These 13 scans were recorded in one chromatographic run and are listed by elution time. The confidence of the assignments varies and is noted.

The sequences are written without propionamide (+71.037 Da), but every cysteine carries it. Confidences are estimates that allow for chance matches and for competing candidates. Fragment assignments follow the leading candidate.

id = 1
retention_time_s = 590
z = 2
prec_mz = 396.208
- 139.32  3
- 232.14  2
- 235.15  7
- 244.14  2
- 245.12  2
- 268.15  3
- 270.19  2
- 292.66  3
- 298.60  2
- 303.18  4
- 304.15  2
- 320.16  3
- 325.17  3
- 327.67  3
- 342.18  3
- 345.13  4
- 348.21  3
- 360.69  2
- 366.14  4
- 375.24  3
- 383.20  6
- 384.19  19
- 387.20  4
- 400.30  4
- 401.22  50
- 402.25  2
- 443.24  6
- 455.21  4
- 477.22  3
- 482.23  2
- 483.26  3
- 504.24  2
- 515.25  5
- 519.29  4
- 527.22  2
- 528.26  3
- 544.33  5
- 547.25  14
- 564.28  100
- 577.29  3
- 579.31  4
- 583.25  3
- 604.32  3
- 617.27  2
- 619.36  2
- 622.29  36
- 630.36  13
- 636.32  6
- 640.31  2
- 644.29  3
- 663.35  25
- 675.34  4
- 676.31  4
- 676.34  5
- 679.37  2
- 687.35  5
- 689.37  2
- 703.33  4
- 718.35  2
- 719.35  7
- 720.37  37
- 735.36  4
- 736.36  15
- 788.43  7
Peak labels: no ion series assigned
Sequence: none found
Observed mass: 790.401 Da

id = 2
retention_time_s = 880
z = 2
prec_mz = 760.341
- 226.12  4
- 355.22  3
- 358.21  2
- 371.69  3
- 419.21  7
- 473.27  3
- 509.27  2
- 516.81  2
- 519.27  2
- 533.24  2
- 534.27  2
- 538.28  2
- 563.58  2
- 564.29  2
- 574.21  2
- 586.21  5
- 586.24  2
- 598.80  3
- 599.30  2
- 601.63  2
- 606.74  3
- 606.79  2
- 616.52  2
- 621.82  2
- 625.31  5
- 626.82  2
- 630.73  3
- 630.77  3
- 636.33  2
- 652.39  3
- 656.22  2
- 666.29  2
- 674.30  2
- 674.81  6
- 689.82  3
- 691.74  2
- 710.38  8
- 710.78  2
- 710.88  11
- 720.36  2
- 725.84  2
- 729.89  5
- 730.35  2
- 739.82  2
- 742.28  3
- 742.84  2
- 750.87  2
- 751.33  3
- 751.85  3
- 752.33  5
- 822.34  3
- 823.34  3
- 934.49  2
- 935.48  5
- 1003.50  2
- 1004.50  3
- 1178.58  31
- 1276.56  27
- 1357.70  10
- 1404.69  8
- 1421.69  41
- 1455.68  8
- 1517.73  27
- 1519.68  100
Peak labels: no ion series assigned
Sequence: unassigned
Observed mass: 1518.667 Da

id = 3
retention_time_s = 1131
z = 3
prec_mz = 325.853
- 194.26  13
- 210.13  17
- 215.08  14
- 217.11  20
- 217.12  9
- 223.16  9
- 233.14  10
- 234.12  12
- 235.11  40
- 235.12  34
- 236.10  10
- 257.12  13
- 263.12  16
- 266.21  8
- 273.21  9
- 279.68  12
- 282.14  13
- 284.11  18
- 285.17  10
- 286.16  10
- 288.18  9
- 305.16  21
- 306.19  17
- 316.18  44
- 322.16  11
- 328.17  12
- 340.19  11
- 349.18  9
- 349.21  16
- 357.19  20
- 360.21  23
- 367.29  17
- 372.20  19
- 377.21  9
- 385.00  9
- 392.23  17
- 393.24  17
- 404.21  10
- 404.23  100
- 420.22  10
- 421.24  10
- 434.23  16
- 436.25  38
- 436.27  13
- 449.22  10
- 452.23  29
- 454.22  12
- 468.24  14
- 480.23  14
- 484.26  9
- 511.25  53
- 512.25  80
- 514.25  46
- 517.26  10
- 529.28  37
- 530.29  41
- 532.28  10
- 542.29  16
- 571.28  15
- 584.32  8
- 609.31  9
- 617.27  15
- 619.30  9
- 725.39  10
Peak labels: no ion series assigned
Sequence: unassigned
Observed mass: 974.537 Da

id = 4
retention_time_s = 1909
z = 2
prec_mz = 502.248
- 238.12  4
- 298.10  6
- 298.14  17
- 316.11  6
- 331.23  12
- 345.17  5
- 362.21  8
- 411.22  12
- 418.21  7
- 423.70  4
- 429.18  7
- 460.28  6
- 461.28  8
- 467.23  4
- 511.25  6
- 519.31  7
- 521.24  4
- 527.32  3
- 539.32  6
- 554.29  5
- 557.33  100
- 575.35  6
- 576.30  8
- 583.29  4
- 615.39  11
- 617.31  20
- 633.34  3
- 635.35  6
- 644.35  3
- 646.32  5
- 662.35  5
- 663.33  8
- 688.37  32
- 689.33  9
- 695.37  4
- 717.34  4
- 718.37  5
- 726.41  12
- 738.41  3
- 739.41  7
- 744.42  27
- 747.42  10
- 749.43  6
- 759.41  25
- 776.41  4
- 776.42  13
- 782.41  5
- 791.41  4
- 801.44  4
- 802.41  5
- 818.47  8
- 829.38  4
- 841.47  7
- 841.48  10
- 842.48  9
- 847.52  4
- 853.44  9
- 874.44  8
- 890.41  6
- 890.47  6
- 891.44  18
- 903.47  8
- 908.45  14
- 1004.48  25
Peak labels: 331.23 [y3 +ALK], 460.28 [y4 +E], 557.33 [y5 +P], 688.37 [y6 +M], 759.41 [y7 +A], 874.44 [y8 +D], 316.11 [b3 +EDA], 539.32 [y5-H2O], 298.10 [b3-H2O], 298.14 [int PEA], 411.22 [int PEAL], 429.18 [int AMPE]
Sequence: EDAMPEALK (95%)
Monoisotopic mass: 1002.4692 Da; Taxon: Homo sapiens; Observed mass: 1002.481 Da

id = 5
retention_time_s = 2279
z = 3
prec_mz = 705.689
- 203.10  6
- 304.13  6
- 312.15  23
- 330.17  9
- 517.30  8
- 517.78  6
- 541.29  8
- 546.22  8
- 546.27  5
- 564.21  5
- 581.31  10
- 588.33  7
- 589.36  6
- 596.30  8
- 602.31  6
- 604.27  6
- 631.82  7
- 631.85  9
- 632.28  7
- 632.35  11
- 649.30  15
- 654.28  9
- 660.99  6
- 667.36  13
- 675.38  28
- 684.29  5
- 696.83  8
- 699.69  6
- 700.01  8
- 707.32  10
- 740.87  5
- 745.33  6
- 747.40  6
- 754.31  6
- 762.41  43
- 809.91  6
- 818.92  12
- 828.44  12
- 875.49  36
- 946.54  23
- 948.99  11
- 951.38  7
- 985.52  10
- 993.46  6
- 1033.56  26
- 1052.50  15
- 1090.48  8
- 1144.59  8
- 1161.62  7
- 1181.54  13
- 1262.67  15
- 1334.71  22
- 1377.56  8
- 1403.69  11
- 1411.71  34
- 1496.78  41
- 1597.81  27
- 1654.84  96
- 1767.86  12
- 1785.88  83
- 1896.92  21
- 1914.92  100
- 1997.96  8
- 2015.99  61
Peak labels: no ion series assigned
Sequence: no reliable match
Observed mass: 2114.045 Da

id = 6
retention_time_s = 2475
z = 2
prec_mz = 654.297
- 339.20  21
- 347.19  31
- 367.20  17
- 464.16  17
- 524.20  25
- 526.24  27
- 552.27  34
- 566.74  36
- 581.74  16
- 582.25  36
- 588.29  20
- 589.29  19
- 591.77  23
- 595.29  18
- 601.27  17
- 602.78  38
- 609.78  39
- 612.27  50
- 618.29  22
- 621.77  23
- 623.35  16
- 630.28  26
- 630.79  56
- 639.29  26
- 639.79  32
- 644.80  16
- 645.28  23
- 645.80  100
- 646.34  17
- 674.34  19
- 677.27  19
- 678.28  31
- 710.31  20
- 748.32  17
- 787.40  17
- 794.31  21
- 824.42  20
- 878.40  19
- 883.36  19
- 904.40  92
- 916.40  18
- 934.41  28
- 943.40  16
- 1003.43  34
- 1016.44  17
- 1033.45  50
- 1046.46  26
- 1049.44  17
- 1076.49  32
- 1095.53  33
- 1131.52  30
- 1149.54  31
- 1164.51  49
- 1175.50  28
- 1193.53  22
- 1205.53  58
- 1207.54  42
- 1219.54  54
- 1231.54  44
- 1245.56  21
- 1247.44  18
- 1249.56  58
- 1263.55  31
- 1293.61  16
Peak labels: no ion series assigned
Sequence: no peptide assigned
Observed mass: 1306.579 Da

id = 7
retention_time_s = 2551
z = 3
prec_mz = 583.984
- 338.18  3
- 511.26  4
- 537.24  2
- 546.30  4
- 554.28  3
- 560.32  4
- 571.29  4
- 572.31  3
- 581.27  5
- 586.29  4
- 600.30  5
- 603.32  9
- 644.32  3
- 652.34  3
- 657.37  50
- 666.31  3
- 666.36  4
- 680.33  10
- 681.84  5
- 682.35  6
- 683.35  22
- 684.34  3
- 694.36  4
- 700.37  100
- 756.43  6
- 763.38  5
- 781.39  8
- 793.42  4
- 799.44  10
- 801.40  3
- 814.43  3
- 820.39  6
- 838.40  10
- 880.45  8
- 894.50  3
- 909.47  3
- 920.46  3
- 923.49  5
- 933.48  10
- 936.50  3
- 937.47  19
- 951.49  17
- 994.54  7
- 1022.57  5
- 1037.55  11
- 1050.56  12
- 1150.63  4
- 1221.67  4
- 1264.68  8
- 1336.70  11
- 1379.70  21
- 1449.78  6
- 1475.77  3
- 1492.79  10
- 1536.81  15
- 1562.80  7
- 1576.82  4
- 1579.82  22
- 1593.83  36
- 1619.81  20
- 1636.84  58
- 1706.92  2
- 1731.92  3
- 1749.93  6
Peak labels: no ion series assigned
Sequence: unassigned
Observed mass: 1748.930 Da

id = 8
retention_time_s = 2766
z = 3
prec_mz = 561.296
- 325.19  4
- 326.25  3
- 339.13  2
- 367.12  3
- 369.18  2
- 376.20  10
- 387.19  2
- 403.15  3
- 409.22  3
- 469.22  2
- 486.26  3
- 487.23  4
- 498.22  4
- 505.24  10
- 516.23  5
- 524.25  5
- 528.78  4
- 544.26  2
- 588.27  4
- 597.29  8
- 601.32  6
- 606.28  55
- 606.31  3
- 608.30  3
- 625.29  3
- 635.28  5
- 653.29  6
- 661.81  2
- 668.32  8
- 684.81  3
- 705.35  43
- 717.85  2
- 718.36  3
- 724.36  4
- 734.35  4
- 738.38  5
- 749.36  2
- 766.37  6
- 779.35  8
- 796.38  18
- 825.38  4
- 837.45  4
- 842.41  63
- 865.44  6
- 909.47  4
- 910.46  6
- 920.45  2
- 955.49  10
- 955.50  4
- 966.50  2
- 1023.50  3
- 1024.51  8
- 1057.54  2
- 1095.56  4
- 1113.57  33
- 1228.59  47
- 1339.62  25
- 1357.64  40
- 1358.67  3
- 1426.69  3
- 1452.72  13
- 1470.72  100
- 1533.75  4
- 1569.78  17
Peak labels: no ion series assigned
Sequence: no confident match
Observed mass: 1680.866 Da

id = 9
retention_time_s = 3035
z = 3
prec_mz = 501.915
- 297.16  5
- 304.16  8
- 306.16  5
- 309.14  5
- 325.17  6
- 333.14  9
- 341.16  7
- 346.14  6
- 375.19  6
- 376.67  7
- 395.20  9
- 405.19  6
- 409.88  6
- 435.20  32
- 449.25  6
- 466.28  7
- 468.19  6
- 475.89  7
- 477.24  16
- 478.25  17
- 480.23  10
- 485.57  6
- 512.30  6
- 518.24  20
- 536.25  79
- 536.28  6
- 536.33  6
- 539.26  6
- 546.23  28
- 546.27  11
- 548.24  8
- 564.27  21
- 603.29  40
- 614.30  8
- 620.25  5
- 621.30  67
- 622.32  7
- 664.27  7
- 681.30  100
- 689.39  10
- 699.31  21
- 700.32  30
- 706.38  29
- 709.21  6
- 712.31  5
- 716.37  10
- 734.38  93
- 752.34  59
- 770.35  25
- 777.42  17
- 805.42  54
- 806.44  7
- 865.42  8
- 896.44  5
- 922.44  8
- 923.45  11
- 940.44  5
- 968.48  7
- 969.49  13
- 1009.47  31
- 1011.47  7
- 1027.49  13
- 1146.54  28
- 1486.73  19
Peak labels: no ion series assigned
Sequence: none found
Observed mass: 1502.723 Da

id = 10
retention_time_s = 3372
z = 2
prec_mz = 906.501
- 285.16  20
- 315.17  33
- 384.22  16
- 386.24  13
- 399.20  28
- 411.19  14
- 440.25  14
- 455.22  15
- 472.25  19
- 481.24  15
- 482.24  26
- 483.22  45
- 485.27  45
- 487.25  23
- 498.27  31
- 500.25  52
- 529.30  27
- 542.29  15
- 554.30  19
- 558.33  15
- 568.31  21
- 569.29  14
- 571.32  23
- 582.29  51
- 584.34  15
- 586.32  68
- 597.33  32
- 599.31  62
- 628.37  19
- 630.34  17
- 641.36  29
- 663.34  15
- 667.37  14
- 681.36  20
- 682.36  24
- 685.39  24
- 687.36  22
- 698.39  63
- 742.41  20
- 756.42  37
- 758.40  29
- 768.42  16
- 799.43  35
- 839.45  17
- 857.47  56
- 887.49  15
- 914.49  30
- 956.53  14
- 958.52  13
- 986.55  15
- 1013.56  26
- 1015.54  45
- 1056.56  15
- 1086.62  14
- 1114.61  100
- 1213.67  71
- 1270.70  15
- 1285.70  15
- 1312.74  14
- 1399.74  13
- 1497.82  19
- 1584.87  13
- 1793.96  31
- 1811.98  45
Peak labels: no ion series assigned
Sequence: no confident match
Observed mass: 1810.987 Da

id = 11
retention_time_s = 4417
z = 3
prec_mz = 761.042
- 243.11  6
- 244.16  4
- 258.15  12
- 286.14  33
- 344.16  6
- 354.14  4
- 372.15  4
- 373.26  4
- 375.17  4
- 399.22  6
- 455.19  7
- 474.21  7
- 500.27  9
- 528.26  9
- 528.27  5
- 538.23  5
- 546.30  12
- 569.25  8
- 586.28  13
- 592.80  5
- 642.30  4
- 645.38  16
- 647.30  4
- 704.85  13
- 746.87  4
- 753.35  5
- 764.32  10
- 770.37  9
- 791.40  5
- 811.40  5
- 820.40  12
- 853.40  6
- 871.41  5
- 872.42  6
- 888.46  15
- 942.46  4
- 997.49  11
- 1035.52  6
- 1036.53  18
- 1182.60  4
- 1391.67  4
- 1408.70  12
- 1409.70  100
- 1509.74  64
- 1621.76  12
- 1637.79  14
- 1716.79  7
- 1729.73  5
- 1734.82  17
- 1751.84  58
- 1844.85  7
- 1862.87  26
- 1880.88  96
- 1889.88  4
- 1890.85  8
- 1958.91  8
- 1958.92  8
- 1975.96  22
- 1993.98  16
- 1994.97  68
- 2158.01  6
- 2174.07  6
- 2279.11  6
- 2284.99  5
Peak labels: no ion series assigned
Sequence: unassigned
Observed mass: 2280.104 Da
Some peaks fit a peptide that may have been co-isolated: DGLLENQTPEFFQDVCKPK/3 at m/z 760.37, with 244.16 [y2], 286.14 [b3], 399.22 [b4], 546.30 [y4], 645.38 [y5], 770.37 [b7], 871.41 [b8], 888.46 [y7], 1182.60 [y9], 1408.70 [y11], 1509.74 [y12], 1637.79 [y13], 1751.84 [y14], 1880.88 [y15], 1993.98 [y16]

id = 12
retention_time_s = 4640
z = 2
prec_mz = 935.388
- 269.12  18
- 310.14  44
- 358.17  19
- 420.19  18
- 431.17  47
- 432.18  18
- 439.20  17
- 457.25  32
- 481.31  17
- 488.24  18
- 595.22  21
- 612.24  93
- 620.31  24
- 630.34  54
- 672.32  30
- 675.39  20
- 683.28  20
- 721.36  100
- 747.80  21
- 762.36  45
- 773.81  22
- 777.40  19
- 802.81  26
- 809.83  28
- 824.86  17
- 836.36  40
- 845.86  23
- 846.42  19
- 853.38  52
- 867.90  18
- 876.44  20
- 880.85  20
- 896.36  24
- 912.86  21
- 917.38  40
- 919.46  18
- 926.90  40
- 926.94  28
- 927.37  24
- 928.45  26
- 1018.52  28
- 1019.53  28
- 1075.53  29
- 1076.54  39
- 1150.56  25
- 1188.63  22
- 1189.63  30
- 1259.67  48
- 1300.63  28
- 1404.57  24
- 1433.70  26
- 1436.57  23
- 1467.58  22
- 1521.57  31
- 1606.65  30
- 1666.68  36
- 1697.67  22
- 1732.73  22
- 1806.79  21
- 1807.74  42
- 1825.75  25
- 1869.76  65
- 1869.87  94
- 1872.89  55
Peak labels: no ion series assigned
Sequence: not identified
Observed mass: 1868.761 Da

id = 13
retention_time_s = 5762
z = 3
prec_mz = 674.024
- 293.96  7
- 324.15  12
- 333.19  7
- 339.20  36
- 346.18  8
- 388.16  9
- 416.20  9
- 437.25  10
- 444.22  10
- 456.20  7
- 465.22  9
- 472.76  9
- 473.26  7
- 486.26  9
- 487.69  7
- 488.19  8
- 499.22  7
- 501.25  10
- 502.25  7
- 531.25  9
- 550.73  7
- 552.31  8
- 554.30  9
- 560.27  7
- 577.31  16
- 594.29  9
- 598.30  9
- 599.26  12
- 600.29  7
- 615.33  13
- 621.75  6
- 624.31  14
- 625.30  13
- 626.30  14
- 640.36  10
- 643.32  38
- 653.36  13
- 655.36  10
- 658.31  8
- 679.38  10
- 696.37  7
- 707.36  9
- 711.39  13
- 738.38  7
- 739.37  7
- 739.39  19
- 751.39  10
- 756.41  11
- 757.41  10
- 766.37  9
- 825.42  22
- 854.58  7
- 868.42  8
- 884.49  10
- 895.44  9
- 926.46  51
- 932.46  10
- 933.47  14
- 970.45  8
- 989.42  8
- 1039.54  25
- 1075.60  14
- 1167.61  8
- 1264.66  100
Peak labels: no ion series assigned
Sequence: no confident match
Observed mass: 2019.050 Da

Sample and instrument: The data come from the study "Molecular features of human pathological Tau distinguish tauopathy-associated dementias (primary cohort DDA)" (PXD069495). Species sampled: Homo sapiens. Pathological Tau was isolated from post-mortem brains of people with different tauopathies (Alzheimer disease, familial AD, chronic traumatic encephalopathy, corticobasal degeneration, Pick's disease, progressive supranuclear palsy, dementia with Lewy bodies) and healthy controls to map disease-specific post-translational modifications. This subset holds data-dependent acquisition runs of sarkosyl-insoluble Tau fractions from Alzheimer disease and chronic traumatic encephalopathy cases. The sample: material: cerebral cortex; clinical group: chronic traumatic encephalopathy; extract: sarkosyl-insoluble fraction. Digested with trypsin. Spectra from timsTOF Pro.